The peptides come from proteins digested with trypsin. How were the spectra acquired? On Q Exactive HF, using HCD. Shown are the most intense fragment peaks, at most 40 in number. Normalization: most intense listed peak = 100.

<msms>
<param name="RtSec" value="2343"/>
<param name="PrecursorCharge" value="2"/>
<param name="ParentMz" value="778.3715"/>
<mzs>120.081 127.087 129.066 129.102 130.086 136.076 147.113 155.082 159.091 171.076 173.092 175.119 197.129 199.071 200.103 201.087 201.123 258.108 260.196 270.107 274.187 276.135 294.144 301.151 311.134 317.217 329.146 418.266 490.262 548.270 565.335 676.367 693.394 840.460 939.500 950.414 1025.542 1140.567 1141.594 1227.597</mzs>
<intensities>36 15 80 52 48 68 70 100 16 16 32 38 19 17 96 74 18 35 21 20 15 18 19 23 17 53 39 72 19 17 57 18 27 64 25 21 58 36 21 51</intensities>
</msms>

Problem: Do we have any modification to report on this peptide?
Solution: No reportable modification.

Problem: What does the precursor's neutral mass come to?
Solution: M = (m/z − 1.00728) × 2 = 1554.728 Da.

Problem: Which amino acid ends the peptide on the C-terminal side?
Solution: Lysine, symbol K.

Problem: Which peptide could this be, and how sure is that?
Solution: AGAESDGQFQFTGIK, 99%

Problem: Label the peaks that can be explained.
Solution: 147.113 y1 | 260.196 y2 | 317.217 y3 | 418.266 y4 | 565.335 y5 | 693.394 y6 | 840.460 y7 | 1025.542 y9 | 1140.567 y10 | 1227.597 y11 | 129.066 b2 | 200.103 b3 | 329.146 b4 | 129.102 y1-H2O | 130.086 y1-NH3 | 676.367 y6-NH3 | 311.134 b4-H2O | 301.151 a4 | 173.092 internal AE-CO | 201.087 internal AE | 258.108 internal GAE | 276.135 internal QF | 120.081 immonium F

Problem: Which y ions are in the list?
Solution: y1, y2, y3, y4, y5, y6, y7, y9, y10 and y11.

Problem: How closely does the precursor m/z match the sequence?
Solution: Using the theoretical m/z of 778.3730, one obtains an error of -1.9 ppm.